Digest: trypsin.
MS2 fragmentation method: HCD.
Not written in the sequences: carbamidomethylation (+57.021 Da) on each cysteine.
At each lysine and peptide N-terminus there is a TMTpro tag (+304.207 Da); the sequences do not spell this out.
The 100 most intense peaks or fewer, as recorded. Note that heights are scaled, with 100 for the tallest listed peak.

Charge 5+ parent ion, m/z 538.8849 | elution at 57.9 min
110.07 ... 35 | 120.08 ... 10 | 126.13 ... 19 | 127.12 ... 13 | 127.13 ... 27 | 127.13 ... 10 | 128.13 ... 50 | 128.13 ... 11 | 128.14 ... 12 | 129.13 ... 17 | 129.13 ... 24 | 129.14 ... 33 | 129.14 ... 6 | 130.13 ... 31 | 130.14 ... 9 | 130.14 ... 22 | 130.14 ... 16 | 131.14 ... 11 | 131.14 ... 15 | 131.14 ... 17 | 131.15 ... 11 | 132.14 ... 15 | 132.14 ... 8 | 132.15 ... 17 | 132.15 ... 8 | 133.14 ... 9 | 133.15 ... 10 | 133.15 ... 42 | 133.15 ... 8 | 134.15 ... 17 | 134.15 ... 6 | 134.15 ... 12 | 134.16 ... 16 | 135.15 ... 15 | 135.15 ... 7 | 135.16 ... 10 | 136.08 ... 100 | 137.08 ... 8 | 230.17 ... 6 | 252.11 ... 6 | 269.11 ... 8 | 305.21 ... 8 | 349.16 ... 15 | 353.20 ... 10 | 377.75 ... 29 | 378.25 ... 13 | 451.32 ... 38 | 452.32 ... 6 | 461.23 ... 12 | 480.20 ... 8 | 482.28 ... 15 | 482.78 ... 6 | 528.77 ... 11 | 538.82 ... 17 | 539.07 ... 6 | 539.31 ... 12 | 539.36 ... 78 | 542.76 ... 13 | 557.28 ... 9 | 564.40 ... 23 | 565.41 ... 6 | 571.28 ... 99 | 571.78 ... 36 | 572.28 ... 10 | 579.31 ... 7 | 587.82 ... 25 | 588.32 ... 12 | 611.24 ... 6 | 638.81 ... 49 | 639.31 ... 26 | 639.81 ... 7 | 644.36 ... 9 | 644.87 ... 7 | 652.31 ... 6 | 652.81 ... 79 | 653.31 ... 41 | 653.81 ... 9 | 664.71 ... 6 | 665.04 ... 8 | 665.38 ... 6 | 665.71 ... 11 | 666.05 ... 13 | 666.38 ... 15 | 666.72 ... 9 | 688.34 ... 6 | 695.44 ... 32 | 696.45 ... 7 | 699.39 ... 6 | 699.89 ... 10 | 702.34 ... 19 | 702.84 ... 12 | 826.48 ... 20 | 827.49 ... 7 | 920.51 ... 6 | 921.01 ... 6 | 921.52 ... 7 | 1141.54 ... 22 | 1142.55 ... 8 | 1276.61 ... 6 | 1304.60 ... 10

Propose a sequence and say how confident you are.
1. REDESYGYVLPNHMMLK: 99%

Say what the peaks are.
110.07 imm(H)
126.13 reporter ion
127.12 reporter ion
127.13 reporter ion
127.13 reporter ion
128.13 reporter ion
128.13 reporter ion
128.14 reporter ion
129.13 reporter ion
129.13 reporter ion
129.14 reporter ion
129.14 reporter ion
130.13 reporter ion
130.14 reporter ion
130.14 reporter ion
130.14 reporter ion
131.14 reporter ion
131.14 reporter ion
131.14 reporter ion
131.15 reporter ion
132.14 reporter ion
132.14 reporter ion
132.15 reporter ion
132.15 reporter ion
133.14 reporter ion
133.15 reporter ion
133.15 reporter ion
133.15 reporter ion
134.15 reporter ion
134.15 reporter ion
134.15 reporter ion
134.16 reporter ion
135.15 reporter ion
135.15 reporter ion
135.16 reporter ion
136.08 imm(Y)
137.08 imm(Y) M+1
252.11 internal-NH
269.11 internal-HM
305.21 tag ion
349.16 internal-PNH
353.20 b3++
451.32 y1
452.32 y1 M+1
461.23 b5++
480.20 internal-PNHM
482.28 y5++
482.78 y5++ M+1
542.76 b6++
564.40 y2
565.41 y2 M+1
571.28 b7++
571.78 b7++ M+1
572.28 b7++ M+2
579.31 y7-NH3++
587.82 y7++
588.32 y7++ M+1
611.24 internal-PNHMM
644.36 y8++
644.87 y8++ M+1
652.81 b8++
653.31 b8++ M+1
653.81 b8++ M+2
695.44 y3
696.45 y3 M+1
702.34 b9++
702.84 b9++ M+1
826.48 y4
827.49 y4 M+1
1141.54 b7
1142.55 b7 M+1
1276.61 a8
1304.60 b8

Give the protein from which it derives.
Exosome complex component 10 (EXOSC10, Q01780), residues 523 to 539.

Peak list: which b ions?
b3, b5, b6, b7, b8 and b9.